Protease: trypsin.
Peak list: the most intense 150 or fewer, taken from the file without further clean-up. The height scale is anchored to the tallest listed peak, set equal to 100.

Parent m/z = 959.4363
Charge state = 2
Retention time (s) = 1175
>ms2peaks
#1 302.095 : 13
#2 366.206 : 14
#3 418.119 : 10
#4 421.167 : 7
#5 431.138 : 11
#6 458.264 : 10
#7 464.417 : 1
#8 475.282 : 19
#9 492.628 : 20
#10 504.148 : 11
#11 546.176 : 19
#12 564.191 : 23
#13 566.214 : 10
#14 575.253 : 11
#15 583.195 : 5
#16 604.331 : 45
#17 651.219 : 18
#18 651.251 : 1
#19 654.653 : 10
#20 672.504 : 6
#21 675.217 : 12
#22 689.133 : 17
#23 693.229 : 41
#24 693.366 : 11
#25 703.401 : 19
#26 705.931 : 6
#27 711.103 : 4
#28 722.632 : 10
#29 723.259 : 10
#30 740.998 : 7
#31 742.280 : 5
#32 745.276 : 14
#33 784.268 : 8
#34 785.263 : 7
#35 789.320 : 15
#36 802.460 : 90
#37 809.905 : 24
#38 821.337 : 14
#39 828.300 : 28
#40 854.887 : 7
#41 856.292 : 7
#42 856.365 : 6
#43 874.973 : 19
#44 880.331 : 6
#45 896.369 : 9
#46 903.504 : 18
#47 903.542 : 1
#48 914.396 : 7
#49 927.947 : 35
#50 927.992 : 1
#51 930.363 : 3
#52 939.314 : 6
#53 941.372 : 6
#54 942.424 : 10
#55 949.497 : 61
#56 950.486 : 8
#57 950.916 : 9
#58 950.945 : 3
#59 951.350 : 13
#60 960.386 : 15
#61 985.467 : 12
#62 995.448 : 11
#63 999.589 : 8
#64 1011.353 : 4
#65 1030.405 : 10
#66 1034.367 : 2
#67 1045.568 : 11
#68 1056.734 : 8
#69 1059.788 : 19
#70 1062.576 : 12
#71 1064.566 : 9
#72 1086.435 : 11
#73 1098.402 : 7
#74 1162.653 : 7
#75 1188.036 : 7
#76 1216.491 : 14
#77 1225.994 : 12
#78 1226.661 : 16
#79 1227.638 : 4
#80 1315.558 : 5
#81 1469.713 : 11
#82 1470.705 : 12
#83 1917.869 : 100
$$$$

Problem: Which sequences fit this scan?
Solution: ADDFDEYLM(ox)VVENTIK
Match confidence: firm

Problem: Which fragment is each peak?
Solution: {"475.282": "y4", "604.331": "y5", "703.401": "y6", "802.460": "y7", "949.497": "y8", "1062.576": "y9", "1469.713": "y12", "302.095": "b3", "564.191": "b5", "693.229": "b6", "856.292": "b7", "458.264": "y4-17", "1045.568": "y9-17", "546.176": "b5-18", "675.217": "b6-18", "951.350": "b8-18", "1098.402": "b9-18", "828.300": "a7", "950.916": "parent-17^2", "1917.869": "parent", "1470.705": "y12 13C"}